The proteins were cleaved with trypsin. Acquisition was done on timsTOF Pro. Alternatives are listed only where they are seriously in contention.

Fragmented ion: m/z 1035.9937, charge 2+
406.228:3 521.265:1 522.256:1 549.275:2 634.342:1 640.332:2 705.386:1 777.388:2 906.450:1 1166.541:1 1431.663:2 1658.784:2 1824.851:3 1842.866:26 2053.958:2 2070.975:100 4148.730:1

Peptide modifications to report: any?
Yes - carbamidomethylation on C11.

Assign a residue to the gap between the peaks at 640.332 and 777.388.
A difference of 137.056 is observed; it matches histidine (H), residue mass 137.059.

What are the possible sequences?
IDPSNIHQAEC(cam)TAIDTSAK
Probability correct: 0.99

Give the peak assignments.
prec: 2070.975
y17: 1842.866
y4: 406.228
y17-H2O: 1824.851
b7: 777.388
y13: 1431.663
b6: 640.332
y15: 1658.784
y7: 705.386
y6: 634.342
y5: 521.265
y11: 1166.541

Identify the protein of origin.
Probable NADH-ubiquinone oxidoreductase C947.15c, mitochondrial (SPBC947.15c, O43090), residues 156 to 174.

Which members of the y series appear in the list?
y4, y5, y6, y7, y11, y13, y15 and y17.